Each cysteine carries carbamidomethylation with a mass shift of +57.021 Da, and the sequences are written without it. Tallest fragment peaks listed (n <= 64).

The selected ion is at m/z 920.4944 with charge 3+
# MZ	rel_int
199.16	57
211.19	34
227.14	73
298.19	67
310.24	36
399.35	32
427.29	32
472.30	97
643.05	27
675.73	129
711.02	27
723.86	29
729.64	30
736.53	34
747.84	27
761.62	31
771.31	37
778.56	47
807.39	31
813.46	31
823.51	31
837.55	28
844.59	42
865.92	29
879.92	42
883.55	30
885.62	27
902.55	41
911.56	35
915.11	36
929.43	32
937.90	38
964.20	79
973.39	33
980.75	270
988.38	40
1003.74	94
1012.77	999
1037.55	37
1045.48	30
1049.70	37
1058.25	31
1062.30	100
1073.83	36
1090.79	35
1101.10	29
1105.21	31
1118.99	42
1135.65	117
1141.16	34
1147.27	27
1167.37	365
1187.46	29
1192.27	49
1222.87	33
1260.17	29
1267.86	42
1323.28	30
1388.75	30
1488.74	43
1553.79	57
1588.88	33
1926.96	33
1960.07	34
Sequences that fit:
  LLAEPLVPPQLTVKDFYM(ox)TDPISR | 0.99
Chemical formula: C127H203N29O37S
Precursor mass error: -0.1 ppm
Intensity explained: 57%
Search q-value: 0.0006
Source protein: NADH-ubiquinone oxidoreductase 75 kDa subunit, mitochondrial (NDUFS1, A0ABM5EMY0)
Protein's organism: Pogona vitticeps
Neutral mass: 2758.461 Da
Residues the ladder does not order: P5-L6, P9-L11, T12-V13, K14-D20, P21-R24
What each peak is:
* 199.16 = a2
* 227.14 = b2
* 298.19 = b3
* 427.29 = b4
* 472.30 = y4
* 675.73 = y17^3+
* 736.53 = b7
* 778.56 = y20^3+
* 902.55 = a9
* 964.20 = y16^2+
* 1003.74 = y17-H2O^2+
* 1012.77 = y17^2+
* 1062.30 = y18^2+
* 1135.65 = b20-H2O^2+
* 1167.37 = y20^2+
* 1388.75 = y11
* 1588.88 = y13
* 1926.96 = y16

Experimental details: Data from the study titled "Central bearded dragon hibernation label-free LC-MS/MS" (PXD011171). The analysed material came from Pogona vitticeps. The study profiles transcriptome and proteome changes across the hibernation season in a reptile, the central bearded dragon. Brain, heart and skeletal muscle were taken from three male animals per time point; proteomics compared late hibernation with 2 months post-arousal using label-free quantification. The peptides result from digestion with trypsin. Instrument for these spectra: Orbitrap Fusion Lumos. MS2 resolution: low (0.5 m/z tolerance).